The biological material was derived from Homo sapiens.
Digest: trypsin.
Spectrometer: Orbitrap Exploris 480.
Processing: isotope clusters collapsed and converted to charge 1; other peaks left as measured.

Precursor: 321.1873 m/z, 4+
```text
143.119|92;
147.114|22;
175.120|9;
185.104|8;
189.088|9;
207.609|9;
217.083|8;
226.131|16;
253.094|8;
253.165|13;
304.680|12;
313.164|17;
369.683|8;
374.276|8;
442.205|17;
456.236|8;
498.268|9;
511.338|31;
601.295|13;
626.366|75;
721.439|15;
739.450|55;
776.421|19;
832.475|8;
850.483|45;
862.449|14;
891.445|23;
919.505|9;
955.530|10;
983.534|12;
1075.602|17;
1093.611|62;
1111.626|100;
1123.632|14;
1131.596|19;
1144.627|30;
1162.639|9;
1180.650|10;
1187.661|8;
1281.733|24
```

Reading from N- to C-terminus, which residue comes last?
It is lysine (K).

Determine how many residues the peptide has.
Length: 10 residues.

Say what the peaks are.
143.119 a1
147.114 y1
189.088 int(SE-CO)
217.083 int(SE)
253.094 int(DH)
304.680 y5-H2O^2+
374.276 y3
511.338 y4
626.366 y5
721.439 y6-H2O
739.450 y6
850.483 y7-H2O
891.445 b7-NH3
955.530 y8
1093.611 y9-H2O
1111.626 y9
1281.733 precursor

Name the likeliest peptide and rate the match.
(+57.02)-LRSEIDHVKK, good, 85%

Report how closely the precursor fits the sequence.
Error in ppm: 0.0 (calculated m/z 321.1873).

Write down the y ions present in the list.
y1, y3, y4, y5, y6, y8 and y9.